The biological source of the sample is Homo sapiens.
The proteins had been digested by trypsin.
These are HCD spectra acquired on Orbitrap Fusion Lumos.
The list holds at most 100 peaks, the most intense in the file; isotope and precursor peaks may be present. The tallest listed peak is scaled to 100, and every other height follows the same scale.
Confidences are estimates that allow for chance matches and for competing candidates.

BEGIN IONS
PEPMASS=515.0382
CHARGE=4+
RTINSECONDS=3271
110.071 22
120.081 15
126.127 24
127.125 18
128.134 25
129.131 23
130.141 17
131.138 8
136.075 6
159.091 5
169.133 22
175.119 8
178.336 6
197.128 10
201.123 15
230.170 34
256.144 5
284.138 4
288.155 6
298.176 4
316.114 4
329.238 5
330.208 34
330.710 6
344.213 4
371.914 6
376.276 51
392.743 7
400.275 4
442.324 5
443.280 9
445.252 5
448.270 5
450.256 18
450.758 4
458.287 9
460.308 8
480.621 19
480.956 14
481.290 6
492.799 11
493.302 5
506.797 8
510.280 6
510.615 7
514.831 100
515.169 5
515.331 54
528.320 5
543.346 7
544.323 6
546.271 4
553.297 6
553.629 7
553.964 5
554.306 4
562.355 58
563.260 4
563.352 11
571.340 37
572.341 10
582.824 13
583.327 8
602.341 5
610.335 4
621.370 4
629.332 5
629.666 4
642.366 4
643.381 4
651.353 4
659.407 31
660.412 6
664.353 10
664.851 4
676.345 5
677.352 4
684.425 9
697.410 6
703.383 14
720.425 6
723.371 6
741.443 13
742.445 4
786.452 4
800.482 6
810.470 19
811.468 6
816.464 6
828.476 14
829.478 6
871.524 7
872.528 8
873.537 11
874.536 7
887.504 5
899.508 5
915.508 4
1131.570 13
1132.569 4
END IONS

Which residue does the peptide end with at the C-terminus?
Lysine, symbol K.

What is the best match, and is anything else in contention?
PVTEK[+229.1629]DLAEDAPWK[+229.1629] (99%)

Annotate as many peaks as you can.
{"562.355": "y2", "376.276": "y1", "230.170": "tag ion", "330.208": "y3++", "659.407": "y3", "128.134": "reporter", "126.127": "reporter", "129.131": "reporter", "169.133": "a2", "450.256": "b6++", "127.125": "reporter", "130.141": "reporter", "703.383": "TEK[+229.1629]D internal", "664.353": "b10++", "197.128": "b2", "131.138": "reporter", "506.797": "b7++", "392.743": "b5++", "660.412": "y3 isotope", "330.710": "y3++ isotope", "159.091": "imm. W", "899.508": "b6", "450.758": "b6++ isotope", "664.851": "b10++ isotope", "316.114": "AED internal", "298.176": "b3"}

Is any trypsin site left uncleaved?
1, on the C-terminal side of K5.

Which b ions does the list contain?
b2, b3, b5, b6, b7 and b10.

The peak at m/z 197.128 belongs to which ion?
The m/z 197.128 peak is b2, meaning the first 2 residues (PV), charge 1+.

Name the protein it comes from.
Filamin-B (FLNB, O75369), residues 2 to 15.